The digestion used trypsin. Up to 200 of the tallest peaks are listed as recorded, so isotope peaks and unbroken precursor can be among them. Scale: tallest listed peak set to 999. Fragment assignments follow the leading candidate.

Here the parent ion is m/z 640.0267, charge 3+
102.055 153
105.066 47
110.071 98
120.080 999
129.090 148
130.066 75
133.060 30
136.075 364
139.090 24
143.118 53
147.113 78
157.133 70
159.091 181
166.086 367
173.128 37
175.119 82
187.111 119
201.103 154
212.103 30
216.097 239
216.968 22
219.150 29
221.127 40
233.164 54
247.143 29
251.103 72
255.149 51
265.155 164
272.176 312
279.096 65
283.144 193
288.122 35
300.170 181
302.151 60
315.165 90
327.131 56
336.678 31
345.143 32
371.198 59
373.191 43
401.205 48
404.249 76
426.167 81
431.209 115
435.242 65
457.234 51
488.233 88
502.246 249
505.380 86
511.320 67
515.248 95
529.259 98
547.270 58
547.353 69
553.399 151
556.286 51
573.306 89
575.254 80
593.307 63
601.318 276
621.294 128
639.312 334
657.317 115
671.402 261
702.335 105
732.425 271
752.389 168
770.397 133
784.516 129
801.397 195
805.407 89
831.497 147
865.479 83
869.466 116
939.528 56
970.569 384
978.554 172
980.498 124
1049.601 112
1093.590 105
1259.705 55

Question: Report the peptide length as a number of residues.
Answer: Length: 18 residues.

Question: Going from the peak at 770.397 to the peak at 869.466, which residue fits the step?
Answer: It works out to 99.069, which fits valine (V) (residue mass 99.068).

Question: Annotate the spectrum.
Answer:
120.080 → imm(F)
732.425 → y_7
978.554 → y_9
752.389 → b_7-H2O
102.055 → imm(E)
831.497 → y_8
770.397 → b_7
869.466 → b_8
657.317 → b_6
1049.601 → y_10
315.165 → b_3
147.113 → y_1
404.249 → y_4

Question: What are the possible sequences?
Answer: QVSNVEIVAFVSQIGSIK (0.99)